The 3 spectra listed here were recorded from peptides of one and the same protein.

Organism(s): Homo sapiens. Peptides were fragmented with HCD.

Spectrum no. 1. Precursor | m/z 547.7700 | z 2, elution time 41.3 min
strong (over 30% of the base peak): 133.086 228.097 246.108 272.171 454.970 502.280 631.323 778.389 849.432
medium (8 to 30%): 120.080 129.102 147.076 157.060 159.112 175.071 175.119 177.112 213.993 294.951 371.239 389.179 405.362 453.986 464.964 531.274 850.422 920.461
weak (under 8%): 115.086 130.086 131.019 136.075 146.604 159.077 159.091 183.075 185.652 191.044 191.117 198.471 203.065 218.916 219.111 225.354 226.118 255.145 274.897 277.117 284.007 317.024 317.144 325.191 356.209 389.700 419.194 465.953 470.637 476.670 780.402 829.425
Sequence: SSAAFEMVPR
Confidence: probable, 90%
Labelled peaks:
- 778.39: y6
- 228.10: b3-18
- 849.43: y7
- 631.32: y5
- 502.28: y4
- 272.17: y2
- 246.11: b3
- 920.46: y8
- 120.08: imm(F)
- 157.06: b2-18
- 175.12: y1
- 371.24: y3
- 147.08: a2
- 175.07: b2
- 389.70: y6(2+)
- 317.14: b4
- 191.12: internal-AF-28
- 159.08: internal-SA
- 255.15: y2-17
- 277.12: internal-FE
- 419.19: internal-AAFE
- 219.11: internal-AF

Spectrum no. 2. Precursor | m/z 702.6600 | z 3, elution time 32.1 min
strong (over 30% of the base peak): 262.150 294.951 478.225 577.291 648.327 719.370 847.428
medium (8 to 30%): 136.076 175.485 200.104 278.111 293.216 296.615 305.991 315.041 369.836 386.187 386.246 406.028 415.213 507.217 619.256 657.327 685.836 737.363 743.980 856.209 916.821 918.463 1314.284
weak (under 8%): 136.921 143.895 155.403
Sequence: YNTGAQTGPGPSGAQAAVTDSR
Confidence: probable, 90%
Labelled peaks:
- 719.37: y7
- 648.33: y6
- 262.15: y2
- 577.29: y5
- 847.43: y8
- 478.23: y4
- 657.33: y14(2+)
- 685.84: y15(2+)
- 918.46: y9
- 507.22: b5
- 278.11: b2
- 136.08: imm(Y)
- 415.21: y8-18(2+)
- 200.10: internal-AQ

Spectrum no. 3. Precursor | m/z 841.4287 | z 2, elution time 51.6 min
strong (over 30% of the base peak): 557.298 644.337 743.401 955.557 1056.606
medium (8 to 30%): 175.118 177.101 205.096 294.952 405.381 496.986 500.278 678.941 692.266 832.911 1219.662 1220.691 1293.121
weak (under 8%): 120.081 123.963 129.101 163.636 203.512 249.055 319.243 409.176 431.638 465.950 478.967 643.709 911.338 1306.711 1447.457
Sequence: GFGNSYTLVVSGPLDR
Confidence: secure, 99%
Labelled peaks:
- 743.40: y7
- 644.34: y6
- 1056.61: y10
- 955.56: y9
- 557.30: y5
- 1219.66: y11
- 175.12: y1
- 500.28: y4
- 205.10: b2
- 832.91: parent-17(2+)
- 177.10: a2
- 1306.71: y12
- 120.08: imm(F)

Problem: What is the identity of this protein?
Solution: Protocadherin alpha-C2 (PCDHAC2, Q9Y5I4).

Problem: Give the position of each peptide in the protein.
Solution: GFGNSYTLVVSGPLDR (414-429), SSAAFEMVPR (587-596), YNTGAQTGPGPSGAQAAVTDSR (809-830).

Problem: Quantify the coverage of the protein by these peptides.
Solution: 5%, that is 48 of 1007 residues.